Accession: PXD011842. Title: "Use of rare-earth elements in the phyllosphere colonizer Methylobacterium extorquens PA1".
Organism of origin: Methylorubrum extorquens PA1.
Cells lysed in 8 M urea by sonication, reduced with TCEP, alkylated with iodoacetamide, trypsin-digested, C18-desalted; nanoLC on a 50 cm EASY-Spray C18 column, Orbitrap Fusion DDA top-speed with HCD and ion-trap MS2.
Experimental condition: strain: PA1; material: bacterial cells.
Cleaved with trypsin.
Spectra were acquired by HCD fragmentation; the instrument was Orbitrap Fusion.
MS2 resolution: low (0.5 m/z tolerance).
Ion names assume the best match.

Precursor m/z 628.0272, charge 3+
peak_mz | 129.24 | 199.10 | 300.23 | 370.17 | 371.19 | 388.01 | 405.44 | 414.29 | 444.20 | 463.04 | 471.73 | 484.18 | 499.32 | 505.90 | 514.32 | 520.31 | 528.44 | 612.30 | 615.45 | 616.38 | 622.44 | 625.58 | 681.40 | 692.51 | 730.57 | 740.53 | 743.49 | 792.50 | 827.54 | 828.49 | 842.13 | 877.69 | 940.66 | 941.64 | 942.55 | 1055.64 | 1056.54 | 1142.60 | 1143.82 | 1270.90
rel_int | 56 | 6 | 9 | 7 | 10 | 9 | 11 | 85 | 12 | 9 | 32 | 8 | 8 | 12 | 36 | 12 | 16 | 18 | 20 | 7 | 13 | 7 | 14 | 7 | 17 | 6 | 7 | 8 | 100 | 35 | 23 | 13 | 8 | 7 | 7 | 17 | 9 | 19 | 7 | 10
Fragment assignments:
129.24: y1-H2O
300.23: y3-NH3
371.19: y4-NH3 or b7++
405.44: b8-H2O++ or y8-H2O++
414.29: b8++ or y8++
463.04: b9-H2O++
471.73: b9++
528.44: y10++ or b10++
612.30: b6
615.45: y6
616.38: y6 M+1
622.44: precursor-H2O+++
625.58: b12-H2O++
692.51: y13++
730.57: y7
740.53: b7
792.50: y15++
827.54: y8 or b8
842.13: y16++
877.69: y17++
940.66: y9
942.55: b9
1055.64: y10 or b10
1142.60: y11
1270.90: y12
Suggested sequence: KAVAELKSDIPDVQAGIK - very strong, 99%
Formula: C83H144N22O27
Bond coverage: 9 of 17
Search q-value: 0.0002
Neutral mass: 1881.060 Da
Order taken from the database: A4-E5, S8-D9, I10-P11, V13-K18